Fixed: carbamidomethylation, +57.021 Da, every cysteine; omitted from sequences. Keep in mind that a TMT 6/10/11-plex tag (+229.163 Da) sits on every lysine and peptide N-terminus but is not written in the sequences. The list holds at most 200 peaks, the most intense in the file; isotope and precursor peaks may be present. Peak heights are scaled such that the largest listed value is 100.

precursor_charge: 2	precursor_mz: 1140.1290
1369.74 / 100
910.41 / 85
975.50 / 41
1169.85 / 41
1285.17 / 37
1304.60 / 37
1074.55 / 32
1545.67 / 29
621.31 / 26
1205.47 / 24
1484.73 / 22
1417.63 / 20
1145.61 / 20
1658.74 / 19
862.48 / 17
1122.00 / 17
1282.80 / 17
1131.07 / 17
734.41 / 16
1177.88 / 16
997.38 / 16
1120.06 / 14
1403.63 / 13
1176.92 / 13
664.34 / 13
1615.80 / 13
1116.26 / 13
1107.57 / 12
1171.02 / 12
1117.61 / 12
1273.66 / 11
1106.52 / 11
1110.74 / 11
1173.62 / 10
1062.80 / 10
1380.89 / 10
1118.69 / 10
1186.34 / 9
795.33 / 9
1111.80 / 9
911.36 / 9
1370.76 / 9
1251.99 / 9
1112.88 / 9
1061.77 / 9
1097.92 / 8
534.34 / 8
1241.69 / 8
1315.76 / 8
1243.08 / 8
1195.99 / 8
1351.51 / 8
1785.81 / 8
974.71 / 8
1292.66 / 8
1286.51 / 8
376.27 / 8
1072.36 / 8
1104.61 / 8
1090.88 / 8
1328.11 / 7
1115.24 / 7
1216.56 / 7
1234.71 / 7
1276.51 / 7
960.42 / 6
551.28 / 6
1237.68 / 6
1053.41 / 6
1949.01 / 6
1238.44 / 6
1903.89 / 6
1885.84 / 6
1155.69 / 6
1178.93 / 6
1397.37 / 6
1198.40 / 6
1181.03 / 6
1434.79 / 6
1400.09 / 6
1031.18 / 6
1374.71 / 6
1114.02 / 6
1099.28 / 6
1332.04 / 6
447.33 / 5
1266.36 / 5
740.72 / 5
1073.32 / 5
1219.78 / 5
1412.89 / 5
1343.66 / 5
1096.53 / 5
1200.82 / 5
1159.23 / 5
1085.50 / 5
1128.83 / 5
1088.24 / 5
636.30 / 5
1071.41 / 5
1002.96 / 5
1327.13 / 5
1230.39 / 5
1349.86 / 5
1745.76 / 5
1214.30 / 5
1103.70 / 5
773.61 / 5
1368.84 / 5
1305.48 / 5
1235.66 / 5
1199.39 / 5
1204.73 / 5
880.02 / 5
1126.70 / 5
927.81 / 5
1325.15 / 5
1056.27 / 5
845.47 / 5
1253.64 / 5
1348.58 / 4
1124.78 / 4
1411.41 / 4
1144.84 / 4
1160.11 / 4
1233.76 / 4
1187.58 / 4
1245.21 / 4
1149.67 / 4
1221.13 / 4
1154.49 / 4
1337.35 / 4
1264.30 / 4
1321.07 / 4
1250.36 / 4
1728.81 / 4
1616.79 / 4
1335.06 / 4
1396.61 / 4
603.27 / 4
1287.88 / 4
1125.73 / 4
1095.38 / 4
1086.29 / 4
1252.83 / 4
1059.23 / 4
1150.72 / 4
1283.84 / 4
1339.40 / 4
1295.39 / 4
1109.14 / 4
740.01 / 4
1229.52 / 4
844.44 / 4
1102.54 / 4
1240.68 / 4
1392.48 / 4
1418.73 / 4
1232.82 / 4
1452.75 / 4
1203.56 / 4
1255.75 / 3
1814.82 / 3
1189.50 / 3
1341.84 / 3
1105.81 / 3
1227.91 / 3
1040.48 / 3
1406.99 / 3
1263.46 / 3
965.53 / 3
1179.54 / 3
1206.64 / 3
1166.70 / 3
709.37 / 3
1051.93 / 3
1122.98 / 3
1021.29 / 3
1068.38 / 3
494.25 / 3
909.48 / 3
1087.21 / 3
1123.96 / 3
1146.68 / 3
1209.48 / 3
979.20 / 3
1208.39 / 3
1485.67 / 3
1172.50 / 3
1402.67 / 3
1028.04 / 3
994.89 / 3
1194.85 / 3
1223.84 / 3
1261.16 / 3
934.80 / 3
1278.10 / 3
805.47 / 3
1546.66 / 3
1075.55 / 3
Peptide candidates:
  TYGLMDSHAVLQISSAK, probability 99%
Modified residues: only the fixed ones; Monoisotopic mass: 2278.2397 Da; Mass error: +1.6 ppm; Intensity explained: 43%; Bond coverage: 15 of 16; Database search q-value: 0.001; Protein match: Basement membrane-specific heparan sulfate proteoglycan core protein (HSPG2, P98160); Measured neutral mass: 2278.243 Da
Assigned peaks: 376.27 (y1); 494.25 (b2); 534.34 (y3); 551.28 (b3); 621.31 (y4); 636.30 (a4); 664.34 (b4); 734.41 (y5); 795.33 (b5); 844.44 (y6-H2O); 862.48 (y6); 910.41 (b6); 911.36 (b6+i); 975.50 (y7); 997.38 (b7); 1074.55 (y8); 1075.55 (y8+i); 1131.07 (parent-H2O²⁺); 1145.61 (y9); 1146.68 (y9+i); 1205.47 (b9); 1206.64 (b9+i); 1282.80 (y10); 1283.84 (y10+i); 1286.51 (b10-H2O); 1304.60 (b10); 1305.48 (b10+i); 1369.74 (y11); 1370.76 (y11+i); 1417.63 (b11); 1418.73 (b11+i); 1484.73 (y12); 1485.67 (y12+i); 1545.67 (b12); 1546.66 (b12+i); 1615.80 (y13); 1616.79 (y13+i); 1658.74 (b13); 1745.76 (b14); 1785.81 (y15); 1814.82 (b15-H2O); 1885.84 (b16-H2O); 1903.89 (b16); 1949.01 (y16)

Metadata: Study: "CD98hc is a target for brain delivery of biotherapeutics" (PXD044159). The biological material was derived from Homo sapiens. Protein digestion was performed with trypsin. Which instrument and fragmentation? Orbitrap Fusion and CID. Expect fragment mass errors of up to 0.5 m/z.